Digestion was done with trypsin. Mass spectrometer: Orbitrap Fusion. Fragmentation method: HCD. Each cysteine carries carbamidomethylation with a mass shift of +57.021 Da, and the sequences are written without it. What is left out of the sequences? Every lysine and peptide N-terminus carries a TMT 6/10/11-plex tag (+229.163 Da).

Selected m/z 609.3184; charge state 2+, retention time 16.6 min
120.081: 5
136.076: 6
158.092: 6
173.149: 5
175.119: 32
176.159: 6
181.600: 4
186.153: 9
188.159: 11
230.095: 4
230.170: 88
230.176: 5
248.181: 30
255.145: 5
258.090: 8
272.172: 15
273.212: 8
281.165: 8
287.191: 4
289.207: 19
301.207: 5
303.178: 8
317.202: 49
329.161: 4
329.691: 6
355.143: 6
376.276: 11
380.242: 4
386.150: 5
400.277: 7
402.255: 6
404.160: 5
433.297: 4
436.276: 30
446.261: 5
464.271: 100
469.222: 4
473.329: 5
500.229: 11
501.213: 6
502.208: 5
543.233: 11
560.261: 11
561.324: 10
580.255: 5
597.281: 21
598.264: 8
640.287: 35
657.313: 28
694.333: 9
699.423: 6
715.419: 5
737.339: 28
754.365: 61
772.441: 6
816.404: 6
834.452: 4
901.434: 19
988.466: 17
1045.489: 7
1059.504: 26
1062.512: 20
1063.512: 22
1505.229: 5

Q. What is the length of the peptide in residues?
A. Length: 8 residues.

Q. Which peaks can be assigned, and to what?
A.
ion	m/z
F immonium	120.08
y1-NH3	158.09
y1	175.12
internal PC-CO	230.10
tag ion	230.17
internal PC	258.09
a1	289.21
y2	303.18
b1	317.20
y5++	329.16
internal PPC	355.14
internal PCQ	386.15
a2	436.28
b2-H2O	446.26
b2	464.27
y4-NH3	543.23
y4	560.26
b3	561.32
internal PPPCQ	580.26
y5-NH3	640.29
y5	657.31
y6-NH3	737.34
y6	754.37
y7	901.43

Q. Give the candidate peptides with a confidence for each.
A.
1. SFPPPCQR, probability 99%